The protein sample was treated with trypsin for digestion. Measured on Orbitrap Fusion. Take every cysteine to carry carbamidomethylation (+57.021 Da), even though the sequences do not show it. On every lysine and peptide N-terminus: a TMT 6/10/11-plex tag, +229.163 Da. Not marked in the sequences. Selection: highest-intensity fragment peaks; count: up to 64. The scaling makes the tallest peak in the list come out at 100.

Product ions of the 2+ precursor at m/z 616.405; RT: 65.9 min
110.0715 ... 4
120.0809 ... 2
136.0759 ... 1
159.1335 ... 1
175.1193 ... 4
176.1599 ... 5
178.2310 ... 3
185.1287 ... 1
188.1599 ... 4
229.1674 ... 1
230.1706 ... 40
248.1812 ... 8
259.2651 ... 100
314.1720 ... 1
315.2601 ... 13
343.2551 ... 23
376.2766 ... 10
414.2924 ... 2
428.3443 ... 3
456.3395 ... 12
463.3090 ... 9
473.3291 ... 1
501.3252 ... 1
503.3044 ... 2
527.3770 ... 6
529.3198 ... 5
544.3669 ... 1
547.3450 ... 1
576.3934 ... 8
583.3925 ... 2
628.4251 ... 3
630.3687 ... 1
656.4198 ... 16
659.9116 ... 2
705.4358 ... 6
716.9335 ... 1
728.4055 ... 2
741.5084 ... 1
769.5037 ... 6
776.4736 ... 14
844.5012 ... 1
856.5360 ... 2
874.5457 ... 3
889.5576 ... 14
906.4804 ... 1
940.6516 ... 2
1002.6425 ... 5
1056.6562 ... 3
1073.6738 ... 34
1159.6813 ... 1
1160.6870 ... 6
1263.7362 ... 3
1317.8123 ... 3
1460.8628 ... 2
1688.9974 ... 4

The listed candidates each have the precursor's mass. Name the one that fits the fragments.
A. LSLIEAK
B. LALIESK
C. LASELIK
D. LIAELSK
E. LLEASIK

Choice D, LIAELSK. Matching b and y ions: 4 for A, 9 for B, 7 for C, 12 for D and 8 for E.

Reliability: 99%
Assignments:
tag ion 230.1706
int IAE 314.1720
a1+ 315.2601
b1+ 343.2551
y1+ 376.2766
a2+ 428.3443
b2+ 456.3395
y2+ 463.3090
b3+ 527.3770
y3+ 576.3934
a4+ 628.4251
b4+ 656.4198
y4+ 705.4358
a5+ 741.5084
b5+ 769.5037
y5+ 776.4736
b6+ 856.5360
y6+ 889.5576